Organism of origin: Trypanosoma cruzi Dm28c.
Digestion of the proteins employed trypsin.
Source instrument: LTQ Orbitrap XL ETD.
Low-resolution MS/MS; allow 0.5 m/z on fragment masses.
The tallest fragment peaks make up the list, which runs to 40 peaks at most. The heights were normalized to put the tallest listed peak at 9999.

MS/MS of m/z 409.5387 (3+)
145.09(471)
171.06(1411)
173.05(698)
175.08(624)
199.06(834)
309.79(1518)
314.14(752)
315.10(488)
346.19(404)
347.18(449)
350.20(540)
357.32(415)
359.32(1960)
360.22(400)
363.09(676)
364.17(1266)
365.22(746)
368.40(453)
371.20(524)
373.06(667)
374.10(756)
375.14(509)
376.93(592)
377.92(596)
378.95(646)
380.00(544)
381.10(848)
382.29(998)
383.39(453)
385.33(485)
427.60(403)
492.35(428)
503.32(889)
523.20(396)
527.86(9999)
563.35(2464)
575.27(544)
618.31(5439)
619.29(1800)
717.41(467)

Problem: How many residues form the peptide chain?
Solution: 11 residues long.

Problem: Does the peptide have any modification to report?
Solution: No.

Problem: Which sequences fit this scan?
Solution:
1. TAAEHQAELEK: confident, 99%

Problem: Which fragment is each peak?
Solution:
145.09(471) a2
171.06(1411) unassigned
173.05(698) b2
175.08(624) unassigned
199.06(834) unassigned
309.79(1518) unassigned
314.14(752) unassigned
315.10(488) unassigned
346.19(404) unassigned
347.18(449) unassigned
350.20(540) unassigned
357.32(415) unassigned
359.32(1960) y6^2+
360.22(400) unassigned
363.09(676) unassigned
364.17(1266) unassigned
365.22(746) unassigned
368.40(453) unassigned
371.20(524) y3-H2O
373.06(667) b4
374.10(756) unassigned
375.14(509) unassigned
376.93(592) unassigned
377.92(596) unassigned
378.95(646) unassigned
380.00(544) unassigned
381.10(848) unassigned
382.29(998) unassigned
383.39(453) unassigned
385.33(485) unassigned
427.60(403) unassigned
492.35(428) unassigned
503.32(889) unassigned
523.20(396) unassigned
527.86(9999) y9^2+
563.35(2464) y10^2+
575.27(544) unassigned
618.31(5439) unassigned
619.29(1800) unassigned
717.41(467) y6

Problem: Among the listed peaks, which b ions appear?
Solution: b2 and b4.

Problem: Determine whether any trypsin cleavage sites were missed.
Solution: Count: 0.